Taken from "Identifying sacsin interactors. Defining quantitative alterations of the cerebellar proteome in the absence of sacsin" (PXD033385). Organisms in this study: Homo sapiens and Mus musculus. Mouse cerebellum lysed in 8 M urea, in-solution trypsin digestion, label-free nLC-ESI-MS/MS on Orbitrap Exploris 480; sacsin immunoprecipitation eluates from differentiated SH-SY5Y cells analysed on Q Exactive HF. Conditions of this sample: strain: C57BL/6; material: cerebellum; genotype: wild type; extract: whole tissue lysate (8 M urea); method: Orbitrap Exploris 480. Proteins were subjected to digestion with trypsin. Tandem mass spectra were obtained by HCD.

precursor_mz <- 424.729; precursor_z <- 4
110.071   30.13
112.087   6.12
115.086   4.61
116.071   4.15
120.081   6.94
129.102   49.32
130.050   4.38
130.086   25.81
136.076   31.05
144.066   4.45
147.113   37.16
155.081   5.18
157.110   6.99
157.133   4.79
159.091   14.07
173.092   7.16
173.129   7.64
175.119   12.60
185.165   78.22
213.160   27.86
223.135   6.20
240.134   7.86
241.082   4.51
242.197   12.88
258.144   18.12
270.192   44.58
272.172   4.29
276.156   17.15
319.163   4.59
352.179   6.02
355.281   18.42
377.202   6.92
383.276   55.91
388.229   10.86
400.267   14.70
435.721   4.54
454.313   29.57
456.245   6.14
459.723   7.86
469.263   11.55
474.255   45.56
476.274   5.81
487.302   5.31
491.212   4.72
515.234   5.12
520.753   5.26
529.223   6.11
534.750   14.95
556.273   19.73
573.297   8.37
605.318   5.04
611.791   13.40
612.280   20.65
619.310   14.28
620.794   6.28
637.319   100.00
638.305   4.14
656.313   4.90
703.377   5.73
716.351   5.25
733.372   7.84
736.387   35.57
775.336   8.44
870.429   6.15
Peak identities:
147.113 → y1
276.156 → y2
469.263 → y8++
270.192 → b2
573.297 → b5
474.255 → b12+++
129.102 → y1-H2O
130.086 → y1-NH3
258.144 → y2-H2O
556.273 → b5-NH3
242.197 → a2
110.071 → Imm-H
112.087 → Imm-R-NH3
159.091 → Imm-W
First choice: RLESSWHGRPTLEK
Probability: 90%
PTMs: none | Chemical formula: C74H118N24O22 | Calculated mass: 1694.8853 Da | Share of listed intensity explained: 33% | Bond coverage: 5 of 13 | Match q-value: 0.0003